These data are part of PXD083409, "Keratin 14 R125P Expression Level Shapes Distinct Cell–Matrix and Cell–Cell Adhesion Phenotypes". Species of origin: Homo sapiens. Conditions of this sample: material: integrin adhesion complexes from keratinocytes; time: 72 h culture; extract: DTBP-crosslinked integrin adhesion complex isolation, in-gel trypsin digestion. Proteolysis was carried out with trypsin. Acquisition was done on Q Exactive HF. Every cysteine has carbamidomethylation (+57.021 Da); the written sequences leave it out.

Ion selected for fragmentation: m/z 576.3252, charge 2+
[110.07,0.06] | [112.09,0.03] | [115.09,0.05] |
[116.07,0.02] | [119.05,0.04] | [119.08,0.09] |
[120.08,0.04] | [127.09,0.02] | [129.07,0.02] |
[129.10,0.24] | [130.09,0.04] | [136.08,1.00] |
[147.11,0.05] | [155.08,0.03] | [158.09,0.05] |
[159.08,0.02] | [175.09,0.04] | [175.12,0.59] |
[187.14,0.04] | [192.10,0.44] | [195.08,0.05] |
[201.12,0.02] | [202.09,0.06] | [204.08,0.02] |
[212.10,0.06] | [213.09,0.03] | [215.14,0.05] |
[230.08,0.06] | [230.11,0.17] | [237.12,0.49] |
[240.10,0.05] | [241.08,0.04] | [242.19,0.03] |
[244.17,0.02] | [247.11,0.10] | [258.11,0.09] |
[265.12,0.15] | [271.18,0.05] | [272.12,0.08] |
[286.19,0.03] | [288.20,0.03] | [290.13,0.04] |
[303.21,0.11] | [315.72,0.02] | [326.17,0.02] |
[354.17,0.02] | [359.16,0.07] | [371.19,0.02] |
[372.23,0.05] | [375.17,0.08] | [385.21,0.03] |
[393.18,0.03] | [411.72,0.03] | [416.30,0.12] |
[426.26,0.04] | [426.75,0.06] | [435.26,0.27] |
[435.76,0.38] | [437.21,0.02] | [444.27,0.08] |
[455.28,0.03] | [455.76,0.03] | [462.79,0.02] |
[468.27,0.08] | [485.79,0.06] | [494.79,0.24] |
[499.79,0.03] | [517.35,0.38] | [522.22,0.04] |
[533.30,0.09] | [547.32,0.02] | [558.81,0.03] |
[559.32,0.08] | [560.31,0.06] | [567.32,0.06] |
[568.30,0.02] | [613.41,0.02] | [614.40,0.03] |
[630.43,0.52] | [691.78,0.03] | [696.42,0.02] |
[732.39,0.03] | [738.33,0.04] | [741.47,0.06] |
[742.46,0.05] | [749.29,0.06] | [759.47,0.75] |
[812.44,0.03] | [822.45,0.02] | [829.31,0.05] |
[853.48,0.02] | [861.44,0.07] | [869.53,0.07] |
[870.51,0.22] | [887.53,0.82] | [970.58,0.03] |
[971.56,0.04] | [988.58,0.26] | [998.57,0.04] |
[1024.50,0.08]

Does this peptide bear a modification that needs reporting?
No, nothing to report.

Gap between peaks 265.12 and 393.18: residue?
Between the peaks lies a gap of 128.06, matching glutamine (Q), for which the residue mass is 128.06.

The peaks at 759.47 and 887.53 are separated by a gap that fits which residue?
The interval measures 128.06 and matches glutamine (Q), residue mass 128.06.

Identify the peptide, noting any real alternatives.
YTQELTLKR
Match confidence: very strong

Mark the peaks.
y1 175.12, y2 303.21, y3 416.30, y4 517.35, y5 630.43, y5(2+) 315.72, y6 759.47, y7 887.53, y7(2+) 444.27, y8 988.58, y8(2+) 494.79, b2 265.12, b3 393.18, b4 522.22, y1-NH3 158.09, y2-NH3 286.19, y5-NH3 613.41, y6-H2O 741.47, y7-H2O 869.53, y7-NH3 870.51, y7-H2O(2+) 435.26, y7-NH3(2+) 435.76, y8-NH3 971.56, y8-H2O(2+) 485.79, b2-H2O 247.11, b3-H2O 375.17, a2 237.12, p-H2O(2+) 567.32, internal LT-CO 187.14, internal TQ-H2O 212.10, internal LT 215.14, internal TQ 230.11, internal QE-H2O 240.10, internal LK 242.19, internal QE 258.11, internal TQE 359.16, internal QEL 371.19, imm(R-NH3) 112.09, imm(Y) 136.08

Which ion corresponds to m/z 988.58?
Ion y8 is the peak at m/z 988.58: the last 8 residues (TQELTLKR), charge 1+.